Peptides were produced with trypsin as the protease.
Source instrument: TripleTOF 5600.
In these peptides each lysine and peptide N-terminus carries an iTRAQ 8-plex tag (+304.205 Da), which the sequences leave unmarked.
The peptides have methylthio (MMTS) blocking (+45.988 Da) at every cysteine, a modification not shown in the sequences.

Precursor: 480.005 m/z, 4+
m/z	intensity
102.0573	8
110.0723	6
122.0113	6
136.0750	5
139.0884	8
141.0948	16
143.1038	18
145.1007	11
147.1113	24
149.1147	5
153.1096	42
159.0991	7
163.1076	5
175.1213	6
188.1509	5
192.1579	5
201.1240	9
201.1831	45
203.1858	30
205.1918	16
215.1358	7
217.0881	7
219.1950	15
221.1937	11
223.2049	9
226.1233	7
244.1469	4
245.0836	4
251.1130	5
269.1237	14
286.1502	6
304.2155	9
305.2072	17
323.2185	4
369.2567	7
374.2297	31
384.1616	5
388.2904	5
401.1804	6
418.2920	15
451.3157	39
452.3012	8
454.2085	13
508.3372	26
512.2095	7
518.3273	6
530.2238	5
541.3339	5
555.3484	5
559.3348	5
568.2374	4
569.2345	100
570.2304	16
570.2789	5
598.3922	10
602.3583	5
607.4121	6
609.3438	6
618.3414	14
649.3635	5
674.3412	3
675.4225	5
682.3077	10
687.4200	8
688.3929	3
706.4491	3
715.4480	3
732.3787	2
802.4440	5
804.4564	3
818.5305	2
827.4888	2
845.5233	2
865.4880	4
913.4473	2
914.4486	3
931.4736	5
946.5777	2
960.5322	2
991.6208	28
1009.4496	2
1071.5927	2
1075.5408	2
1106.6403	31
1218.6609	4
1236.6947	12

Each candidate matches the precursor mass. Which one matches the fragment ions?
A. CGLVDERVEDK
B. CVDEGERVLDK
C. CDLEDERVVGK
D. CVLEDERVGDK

Choice C (CDLEDERVVGK).

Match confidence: 0.99
What each peak is:
m/z 451.3157: y1
m/z 454.2085: b1
m/z 508.3372: y2
m/z 569.2345: b2
m/z 607.4121: y3
m/z 609.3438: y8-H2O++
m/z 618.3414: y8++
m/z 682.3077: b3
m/z 991.6208: y6
m/z 1106.6403: y7
m/z 1218.6609: y8-NH3